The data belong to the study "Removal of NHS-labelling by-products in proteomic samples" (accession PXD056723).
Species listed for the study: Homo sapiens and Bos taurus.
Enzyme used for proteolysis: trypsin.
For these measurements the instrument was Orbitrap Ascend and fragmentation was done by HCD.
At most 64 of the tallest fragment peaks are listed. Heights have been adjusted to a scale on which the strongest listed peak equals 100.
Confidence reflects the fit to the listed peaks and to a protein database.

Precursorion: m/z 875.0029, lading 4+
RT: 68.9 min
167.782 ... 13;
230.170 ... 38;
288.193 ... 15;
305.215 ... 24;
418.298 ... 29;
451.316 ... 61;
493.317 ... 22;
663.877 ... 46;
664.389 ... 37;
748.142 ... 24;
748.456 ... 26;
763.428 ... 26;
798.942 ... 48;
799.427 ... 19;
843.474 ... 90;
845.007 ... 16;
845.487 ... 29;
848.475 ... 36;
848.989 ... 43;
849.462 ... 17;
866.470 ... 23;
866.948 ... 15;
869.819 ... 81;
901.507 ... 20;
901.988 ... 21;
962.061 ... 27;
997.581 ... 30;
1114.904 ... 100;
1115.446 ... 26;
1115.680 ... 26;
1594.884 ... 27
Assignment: [TMTpro]-FK[TMTpro]TPEDAQAVINAYTEINK[TMTpro]K[TMTpro]
ID confidence: 90%
Lower-ranked matches: none in contention
Modifications: a TMTpro tag on the N-terminus, a TMTpro tag on K2, a TMTpro tag on K19 and a TMTpro tag on K20
Monoisotopic mass: 3496.0083 Da
Mass error: -7.4 ppm
Matched intensity: 25%
Bonds covered: 6 of 19
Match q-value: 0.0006
Precursor neutral mass: 3495.982 Da
Residues whose order the peaks leave open: F1-T3, P4-D6, A7-Q8, I11-K19
Identified fragments:
| m/z | ion |
|---|---|
| 451.316 | y1 |
| 493.317 | b3(2+) |
| 663.877 | b6(2+) |
| 763.428 | b8(2+) |
| 798.942 | b9(2+) |
| 848.475 | b10(2+) |
| 305.215 | intact tag |